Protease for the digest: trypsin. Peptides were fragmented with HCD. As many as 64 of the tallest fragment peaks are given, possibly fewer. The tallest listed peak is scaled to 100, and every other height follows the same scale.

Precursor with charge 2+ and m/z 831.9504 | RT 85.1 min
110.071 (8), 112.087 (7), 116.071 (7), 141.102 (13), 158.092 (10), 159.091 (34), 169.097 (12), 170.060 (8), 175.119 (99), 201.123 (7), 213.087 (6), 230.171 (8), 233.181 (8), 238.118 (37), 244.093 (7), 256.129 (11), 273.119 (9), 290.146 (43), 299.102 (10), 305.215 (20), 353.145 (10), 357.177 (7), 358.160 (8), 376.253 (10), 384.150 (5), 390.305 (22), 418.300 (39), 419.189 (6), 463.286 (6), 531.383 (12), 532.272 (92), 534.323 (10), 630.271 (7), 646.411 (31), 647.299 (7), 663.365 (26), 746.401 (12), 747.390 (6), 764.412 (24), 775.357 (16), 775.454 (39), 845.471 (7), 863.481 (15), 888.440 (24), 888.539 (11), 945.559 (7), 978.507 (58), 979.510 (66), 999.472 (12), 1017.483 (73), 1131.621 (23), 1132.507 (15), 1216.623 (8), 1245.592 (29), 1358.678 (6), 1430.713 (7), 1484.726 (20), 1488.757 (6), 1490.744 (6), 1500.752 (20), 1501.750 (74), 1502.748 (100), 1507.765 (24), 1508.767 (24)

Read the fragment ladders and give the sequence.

For the precursor at m/z 831.9504 in charge state 2+, the neutral mass is 1661.886 Da.

y series, C-terminal residue first, counted from water plus a proton (19.018):
y1 175.119: +156.101 = R
y2 290.146: +115.027 = D
y3 419.189: +129.043 = E
y4 532.272: +113.083 = L/I
y5 647.299: +115.027 = D
y(n) 775.357: +128.058 = a gap that fits Q, or A + G (order open)
y(n) 888.440: +113.083 = L/I
y(n) 1017.483: +129.043 = E
y(n) 1132.507: +115.024 = D
y(n) 1245.592: +113.085 = L/I
MH+ minus the last y ion: 417.30 = L/I with the terminal +304.21

b series (read from the N-terminus; start 1.007, a proton):
b1 418.300: +417.293 = L/I with the terminal +304.21
b2 531.383: +113.083 = L/I
b3 646.411: +115.028 = D
b4 775.454: +129.043 = E
b5 888.539: +113.085 = L/I
b6 945.559: +57.020 = G
b(n) 1131.621: +186.062 = a gap that fits W, or A + D, or E + G (order open)

Across the two ladders, b 945.559 to the complement of y 647.299: 71.04 = A

Peptide: [+304.2071]-ILDEIGADIEDR | calculated mass: 1661.880 Da. Note that the steps do not separate L from I.

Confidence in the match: confident, 99%
Fragment assignments: 175.119 -> y1, 290.146 -> y2, 419.189 -> y3, 532.272 -> y4, 647.299 -> y5, 775.357 -> y7, 888.440 -> y8, 1017.483 -> y9, 1132.507 -> y10, 1245.592 -> y11, 418.300 -> b1, 531.383 -> b2, 646.411 -> b3, 775.454 -> b4, 888.539 -> b5, 945.559 -> b6, 1131.621 -> b8, 158.092 -> y1-NH3, 273.119 -> y2-NH3, 630.271 -> y5-NH3, 999.472 -> y9-H2O, 390.305 -> a1, 244.093 -> internal GAD, 357.177 -> internal IGAD, 358.160 -> internal LDE, 112.087 -> immonium R-NH3, 305.215 -> cleaved tag